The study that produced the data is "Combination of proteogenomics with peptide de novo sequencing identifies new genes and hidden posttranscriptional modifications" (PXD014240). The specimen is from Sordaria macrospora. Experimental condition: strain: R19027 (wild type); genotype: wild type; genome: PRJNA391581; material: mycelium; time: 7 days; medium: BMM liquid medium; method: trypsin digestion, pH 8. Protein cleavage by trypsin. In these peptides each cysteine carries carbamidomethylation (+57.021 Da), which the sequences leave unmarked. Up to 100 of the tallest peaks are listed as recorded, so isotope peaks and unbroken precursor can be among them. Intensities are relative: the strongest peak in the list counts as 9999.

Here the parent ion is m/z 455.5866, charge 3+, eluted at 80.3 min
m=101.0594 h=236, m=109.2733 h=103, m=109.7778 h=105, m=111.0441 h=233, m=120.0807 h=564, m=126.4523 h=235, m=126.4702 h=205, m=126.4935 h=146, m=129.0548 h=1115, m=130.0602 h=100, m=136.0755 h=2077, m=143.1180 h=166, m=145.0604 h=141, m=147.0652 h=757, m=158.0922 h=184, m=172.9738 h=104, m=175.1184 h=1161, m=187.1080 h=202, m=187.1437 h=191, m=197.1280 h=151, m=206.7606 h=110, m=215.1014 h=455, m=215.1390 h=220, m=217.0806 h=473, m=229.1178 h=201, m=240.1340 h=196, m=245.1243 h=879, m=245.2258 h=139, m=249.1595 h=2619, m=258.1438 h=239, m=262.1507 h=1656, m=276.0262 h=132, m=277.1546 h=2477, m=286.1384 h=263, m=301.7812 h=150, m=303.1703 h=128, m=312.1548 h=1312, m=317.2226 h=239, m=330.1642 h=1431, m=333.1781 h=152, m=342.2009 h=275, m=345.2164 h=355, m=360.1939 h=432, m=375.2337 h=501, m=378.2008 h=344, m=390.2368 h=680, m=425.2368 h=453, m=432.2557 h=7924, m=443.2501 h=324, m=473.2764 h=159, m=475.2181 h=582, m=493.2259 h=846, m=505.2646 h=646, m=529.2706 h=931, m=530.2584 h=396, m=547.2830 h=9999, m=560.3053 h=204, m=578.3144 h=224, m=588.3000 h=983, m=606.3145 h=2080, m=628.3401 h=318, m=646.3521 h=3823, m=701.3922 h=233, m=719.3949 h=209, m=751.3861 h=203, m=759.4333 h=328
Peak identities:
m/z 175.1184: y1+
m/z 262.1507: y2+
m/z 375.2337: y3+
m/z 432.2557: y4+
m/z 547.2830: y5+
m/z 646.3521: y6+
m/z 759.4333: y7+
m/z 277.1546: b2+
m/z 390.2368: b3+
m/z 505.2646: b4+
m/z 606.3145: b5+
m/z 719.3949: b6+
m/z 158.0922: y1-NH3+
m/z 245.1243: y2-NH3+
m/z 529.2706: y5-H2O+
m/z 530.2584: y5-NH3+
m/z 628.3401: y6-H2O+
m/z 588.3000: b5-H2O+
m/z 701.3922: b6-H2O+
m/z 249.1595: a2+
m/z 578.3144: a5+
m/z 187.1080: int VN[+0.9840]-CO
m/z 187.1437: int TL-CO
m/z 197.1280: int TL-H2O
m/z 215.1014: int VN[+0.9840]
m/z 215.1390: int TL
m/z 217.0806: int DT
m/z 229.1178: int LD
m/z 240.1340: int GLS-H2O
m/z 258.1438: int GLS
m/z 286.1384: int N[+0.9840]GL
m/z 312.1548: int LDT-H2O
m/z 330.1642: int LDT
m/z 342.2009: int ILD
m/z 443.2501: int ILDT
m/z 136.0755: imm. Y
Best hit: YILDTLVN[+0.9840]GLSR (very high)
Modified residues: deamidation on N8
Formula: C61H101N15O20
Calculated mass: 1363.7347 Da
Precursor mass error: +2.4 ppm
Share of listed intensity explained: 84%
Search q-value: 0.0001
Protein match: glutamine--fructose-6-phosphate transaminase (isomerizing) (SMACR_00314, A0A8S9A5X9)
Species: Sordaria macrospora
Neutral mass: 1363.738 Da